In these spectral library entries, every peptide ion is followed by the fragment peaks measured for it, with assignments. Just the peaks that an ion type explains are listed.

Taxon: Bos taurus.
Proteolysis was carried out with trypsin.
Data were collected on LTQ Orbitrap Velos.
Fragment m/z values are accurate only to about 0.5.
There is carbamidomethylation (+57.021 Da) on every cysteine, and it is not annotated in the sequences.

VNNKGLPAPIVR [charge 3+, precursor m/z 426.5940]
[242.77 52] = y4^2+
[326.92 100] = y6^2+
[362.48 9] = b7^2+
[387.45 8] = y3
[389.21 25] = b8-H2O^2+ or b8-NH3^2+
[397.92 47] = b8^2+
[456.29 3] = b4
[484.38 48] = y4
[485.39 11] = y4 iso1
[532.93 18] = y10^2+
[555.38 3] = y5
[590.09 16] = y11^2+
[626.36 34] = b6
[627.44 9] = b6 iso1
[652.47 11] = y6
[794.62 5] = b8
P(correct): 0.99

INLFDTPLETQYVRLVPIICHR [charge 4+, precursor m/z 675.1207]
[200.15 6] = a2
[211.19 4] = b2-NH3
[228.16 20] = b2
[341.37 12] = b3
[398.38 16] = y6^2+
[471.26 4] = b4-NH3
[704.33 6] = b6
[795.48 100] = y6
[796.48 40] = y6 iso1
[824.52 20] = y20^3+
[828.22 12] = y13^2+
[846.03 4] = b14^2+
[902.48 5] = b15^2+
[949.20 4] = y15^2+
P(correct): 0.99

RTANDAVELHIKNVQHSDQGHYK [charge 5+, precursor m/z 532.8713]
[329.42 2] = b3
[443.34 3] = b4
[558.25 20] = b5
[559.29 6] = b5 iso1
[629.45 11] = b6
[630.46 4] = b6 iso1
[645.36 93] = y16^3+
[678.40 100] = y17^3+
[701.96 12] = y18^3+
P(correct): 0.99